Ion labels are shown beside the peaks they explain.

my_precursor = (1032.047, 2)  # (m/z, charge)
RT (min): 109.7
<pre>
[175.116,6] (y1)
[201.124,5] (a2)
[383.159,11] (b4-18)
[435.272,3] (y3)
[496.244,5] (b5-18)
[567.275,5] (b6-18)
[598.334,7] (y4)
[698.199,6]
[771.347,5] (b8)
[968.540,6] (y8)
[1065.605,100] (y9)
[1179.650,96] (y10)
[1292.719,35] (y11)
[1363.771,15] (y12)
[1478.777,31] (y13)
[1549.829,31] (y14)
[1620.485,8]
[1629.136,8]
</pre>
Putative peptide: EVGDLADAINPGTLVYFIR (confidence 99%)
PTMs: none | Formula: C94H147N23O29 | Share of listed intensity explained: 94% | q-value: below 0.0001 | Protein: Palmitoyl-protein thioesterase 1 (SMACR_06304, A0A8S8ZCV6) | Species: Sordaria macrospora | Precursor neutral mass: 2062.079 Da | Order not fixed by the main ion series: E1-L5, G12-V15, F17-I18

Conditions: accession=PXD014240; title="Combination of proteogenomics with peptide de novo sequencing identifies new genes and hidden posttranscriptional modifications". Sample: Sordaria macrospora. The sample: strain: R19027 (wild type); genotype: wild type; genome: PRJNA391581; material: mycelium; time: 7 days; medium: BMM liquid medium; method: trypsin digestion, pH 8. The protease used was trypsin.